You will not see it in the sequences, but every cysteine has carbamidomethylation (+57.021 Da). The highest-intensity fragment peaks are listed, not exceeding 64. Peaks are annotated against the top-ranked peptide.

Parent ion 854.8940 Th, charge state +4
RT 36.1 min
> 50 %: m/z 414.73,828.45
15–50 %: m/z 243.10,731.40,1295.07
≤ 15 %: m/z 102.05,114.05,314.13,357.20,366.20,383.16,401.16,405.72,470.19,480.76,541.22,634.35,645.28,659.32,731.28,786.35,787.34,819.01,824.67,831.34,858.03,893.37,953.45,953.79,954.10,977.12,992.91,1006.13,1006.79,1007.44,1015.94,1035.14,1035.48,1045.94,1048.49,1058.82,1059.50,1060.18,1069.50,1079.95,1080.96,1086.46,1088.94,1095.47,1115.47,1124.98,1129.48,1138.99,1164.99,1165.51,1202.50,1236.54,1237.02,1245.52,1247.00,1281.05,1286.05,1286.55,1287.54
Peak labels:
102.05	imm. E
114.05	b1
243.10	b2
314.13	b3
357.20	y7-18(2+)
366.20	y7(2+)
383.16	b4-18
401.16	b4
405.72	y8-18(2+)
414.73	y8(2+)
470.19	b5-18
541.22	b6-18
634.35	y6
731.40	y7
828.45	y8
953.45	y27(3+)
977.12	y28(3+)
1006.13	y29(3+)
1035.14	y30(3+)
1035.48	y30(3+) isotope
1058.82	y31(3+)
1237.02	b24-17(2+)
1245.52	b24(2+)
1286.05	b25-18(2+)
1286.55	b25-18(2+) isotope
1295.07	b25(2+)
Assignment: (ac)-AEASSANLGSGCEEKRHEGSSSESVPPGTTISR (0.90)
PTMs: acetylation on the N-terminus; Elemental formula: C136H222N44O57S; Calculated mass: 3415.5546 Da; Mass error: -2.3 ppm; Bonds covered: 10 of 32; Taxon: Homo sapiens; Order taken from the database: N7-S24, G28-R33

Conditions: The biological source of the sample is Homo sapiens. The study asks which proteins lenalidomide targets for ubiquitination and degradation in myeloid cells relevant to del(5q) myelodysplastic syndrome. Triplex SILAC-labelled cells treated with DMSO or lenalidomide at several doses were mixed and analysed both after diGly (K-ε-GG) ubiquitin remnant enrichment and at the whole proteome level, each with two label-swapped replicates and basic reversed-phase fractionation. Recorded for this sample: extract: whole proteome; method: triplex SILAC (light/medium/heavy), basic reversed-phase fractionation, Q Exactive; silac mix: light lenalidomide 1 uM, medium lenalidomide 10 uM, heavy DMSO; fraction: 12. Proteolytic enzyme: trypsin. Peptides were fragmented with HCD.